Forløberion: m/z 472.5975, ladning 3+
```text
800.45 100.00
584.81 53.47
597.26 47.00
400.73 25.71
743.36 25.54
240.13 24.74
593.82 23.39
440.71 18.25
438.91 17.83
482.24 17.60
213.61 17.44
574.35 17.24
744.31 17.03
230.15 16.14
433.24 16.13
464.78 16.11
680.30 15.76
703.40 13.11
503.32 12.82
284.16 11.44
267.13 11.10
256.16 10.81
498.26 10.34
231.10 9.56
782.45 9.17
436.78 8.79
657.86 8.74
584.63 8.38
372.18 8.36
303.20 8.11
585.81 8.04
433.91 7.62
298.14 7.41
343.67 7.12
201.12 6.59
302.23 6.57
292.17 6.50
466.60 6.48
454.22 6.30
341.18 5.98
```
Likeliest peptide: TKEEKPEAK[Lactyl]GVK (0.90)
Molecular formula: C61H106N16O22 | Precursor mass error: +2.8 ppm | From protein: Histone deacetylase 1 (HDAC1, Q13547) | Protein positions: 465-476 | Precursor neutral mass: 1414.771 Da | Stretches of unproven order: V11-K12
Annotation:
```text
800.45 100.00 [y7]
584.81 53.47 [y10-H2O(2+)]
597.26 47.00 [?]
400.73 25.71 [y7(2+)]
743.36 25.54 [?]
240.13 24.74 [?]
593.82 23.39 [y10(2+)]
440.71 18.25 [?]
438.91 17.83 [y11(3+)]
482.24 17.60 [?]
213.61 17.44 [?]
574.35 17.24 [y5]
744.31 17.03 [?]
230.15 16.14 [b2]
433.24 16.13 [?]
464.78 16.11 [y8(2+)]
680.30 15.76 [?]
703.40 13.11 [y6]
503.32 12.82 [y4]
284.16 11.44 [?]
267.13 11.10 [?]
256.16 10.81 [?]
498.26 10.34 [PEAK[Lactyl] internal]
231.10 9.56 [?]
782.45 9.17 [y7-H2O]
436.78 8.79 [?]
657.86 8.74 [y11(2+)]
584.63 8.38 [?]
372.18 8.36 [?]
303.20 8.11 [y3]
585.81 8.04 [b10(2+)]
433.91 7.62 [?]
298.14 7.41 [PEA internal]
343.67 7.12 [?]
201.12 6.59 [?]
302.23 6.57 [?]
292.17 6.50 [?]
466.60 6.48 [precursor-H2O(3+)]
454.22 6.30 [?]
341.18 5.98 [b3-H2O]
```

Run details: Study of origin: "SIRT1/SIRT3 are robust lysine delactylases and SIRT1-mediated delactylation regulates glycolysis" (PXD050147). Organism(s): Homo sapiens. Sample details: strain: HepG2; material: cells; health: hepatoblastoma; genotype: wild type; extract: lysine lactylation peptide enrichment (pan anti-Kla). Enzyme: trypsin. Mass spectrometer Q Exactive HF, fragmentation HCD.